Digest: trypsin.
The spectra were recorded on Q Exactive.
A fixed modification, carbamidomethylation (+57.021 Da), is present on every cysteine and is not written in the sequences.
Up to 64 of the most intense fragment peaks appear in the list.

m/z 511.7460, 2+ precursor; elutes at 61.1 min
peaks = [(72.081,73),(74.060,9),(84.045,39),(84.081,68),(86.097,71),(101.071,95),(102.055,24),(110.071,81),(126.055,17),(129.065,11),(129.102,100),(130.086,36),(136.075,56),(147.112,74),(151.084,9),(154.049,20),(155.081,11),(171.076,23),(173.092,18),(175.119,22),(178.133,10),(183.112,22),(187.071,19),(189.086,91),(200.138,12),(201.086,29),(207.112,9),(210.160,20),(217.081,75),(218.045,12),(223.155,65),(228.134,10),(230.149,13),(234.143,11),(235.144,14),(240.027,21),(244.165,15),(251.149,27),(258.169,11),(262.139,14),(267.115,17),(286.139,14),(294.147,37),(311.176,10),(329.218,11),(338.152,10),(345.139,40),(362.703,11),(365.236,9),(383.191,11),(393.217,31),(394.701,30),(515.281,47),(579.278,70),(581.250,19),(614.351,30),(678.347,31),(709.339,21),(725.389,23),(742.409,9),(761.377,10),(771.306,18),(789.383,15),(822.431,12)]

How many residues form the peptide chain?
The peptide has 9 residues.

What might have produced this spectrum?
1) SEQVGEVM(+15.99)K (very strong)

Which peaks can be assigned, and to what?
y1 147.112, y2 294.147, y3 393.217, y5 579.278, y6 678.347, b2 217.081, b3 345.139, y1-H2O 129.102, y1-NH3 130.086, y2-CH4SO 230.149, y3-CH4SO 329.218, y5-CH4SO 515.281, y6-CH4SO 614.351, y7-CH4SO 742.409, y7-NH3 789.383, y7-H2O^2 394.701, a2 189.086, int(VGE) 286.139, imm. V 72.081, imm. E-H2O 84.045, imm. K-NH3 84.081, imm. Q 101.071, imm. E 102.055

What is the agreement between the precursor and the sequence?
The m/z should be 511.7448 in theory, so the error is +2.4 ppm.

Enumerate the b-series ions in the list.
b2 and b3.

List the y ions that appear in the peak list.
y1, y2, y3, y5 and y6.

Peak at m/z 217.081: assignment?
At m/z 217.081: b2, corresponding to the first 2 residues (SE), charge 1+.